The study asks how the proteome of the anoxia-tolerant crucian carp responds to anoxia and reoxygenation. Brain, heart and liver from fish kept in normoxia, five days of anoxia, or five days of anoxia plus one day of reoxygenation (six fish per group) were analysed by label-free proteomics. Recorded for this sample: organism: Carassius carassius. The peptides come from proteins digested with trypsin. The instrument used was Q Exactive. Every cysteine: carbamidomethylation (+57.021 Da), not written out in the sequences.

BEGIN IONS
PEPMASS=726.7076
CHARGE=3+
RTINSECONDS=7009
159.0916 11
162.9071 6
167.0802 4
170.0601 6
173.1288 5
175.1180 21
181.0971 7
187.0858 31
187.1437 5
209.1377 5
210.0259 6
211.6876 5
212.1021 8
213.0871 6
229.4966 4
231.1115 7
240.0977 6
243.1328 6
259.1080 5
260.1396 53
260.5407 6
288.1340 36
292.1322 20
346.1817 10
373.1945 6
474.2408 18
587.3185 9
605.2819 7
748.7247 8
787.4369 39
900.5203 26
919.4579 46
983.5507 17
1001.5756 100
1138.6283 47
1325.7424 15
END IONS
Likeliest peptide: TWYQQFSVHTLSLIQGNR
ID confidence: 0.99
PTMs: none | Molecular formula: C99H148N28O28 | Calculated mass: 2177.1018 Da | Error: -0.4 ppm | Share of listed intensity explained: 62% | Backbone bonds with an ion: 9 of 17
Assignments:
- immonium W, 159.0916
- y1, 175.1180
- a2, 260.1396
- b2, 288.1340
- y3, 346.1817
- y4, 474.2408
- y5, 587.3185
- y7, 787.4369
- y8, 900.5203
- y9-H2O, 983.5507
- y9, 1001.5756
- y10, 1138.6283